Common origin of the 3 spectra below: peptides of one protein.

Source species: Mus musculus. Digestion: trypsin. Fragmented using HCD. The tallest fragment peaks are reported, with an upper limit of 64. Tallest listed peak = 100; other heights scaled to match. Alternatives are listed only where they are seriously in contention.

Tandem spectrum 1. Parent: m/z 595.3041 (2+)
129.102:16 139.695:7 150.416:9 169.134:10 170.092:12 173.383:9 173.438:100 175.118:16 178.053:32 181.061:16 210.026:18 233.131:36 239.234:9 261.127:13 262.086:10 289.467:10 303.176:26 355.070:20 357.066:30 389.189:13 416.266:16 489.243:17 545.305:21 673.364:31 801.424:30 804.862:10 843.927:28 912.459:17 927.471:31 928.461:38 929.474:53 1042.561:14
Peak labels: y1 (175.118), y3 (416.266), y4 (545.305), y5 (673.364), y6 (801.424), y7 (929.474), y8 (1042.561), b2 (261.127), b3 (389.189), y7-NH3 (912.459), a2 (233.131)
Candidate: M[Oxidation]LQQQEQLR
Certainty: 0.99

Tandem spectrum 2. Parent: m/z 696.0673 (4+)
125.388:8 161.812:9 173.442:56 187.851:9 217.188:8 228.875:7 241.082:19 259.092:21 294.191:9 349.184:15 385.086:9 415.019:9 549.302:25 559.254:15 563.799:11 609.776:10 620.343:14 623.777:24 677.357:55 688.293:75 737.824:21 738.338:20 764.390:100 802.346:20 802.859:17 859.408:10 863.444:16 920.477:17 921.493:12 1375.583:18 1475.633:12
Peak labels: y3 (349.184), y5 (549.302), y6 (620.343), y7 (677.357), y8 (764.390), y9 (863.444), y10 (920.477), b8 (859.408), b10^2 (559.254), b11^2 (623.777), b12 (1375.583), b12^2 (688.293), b13^2 (737.824), b14^2 (802.346), internal EE-H2O (241.082), internal EE (259.092)
Candidate: LHVAHGEDEEEEVEEEGVSGASLSSR
Certainty: 0.99

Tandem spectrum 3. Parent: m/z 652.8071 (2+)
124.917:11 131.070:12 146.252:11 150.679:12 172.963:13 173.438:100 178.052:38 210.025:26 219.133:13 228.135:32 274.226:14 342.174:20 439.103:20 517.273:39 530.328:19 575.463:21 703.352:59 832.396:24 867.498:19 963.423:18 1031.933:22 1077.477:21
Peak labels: y5 (517.273), y6 (703.352), y7 (832.396), y9 (1077.477), b2 (228.135), b3 (342.174)
Candidate: LNNMEWGGQQK
Certainty: 0.99

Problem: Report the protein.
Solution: Pericentriolar material 1 protein (Pcm1, Q9R0L6).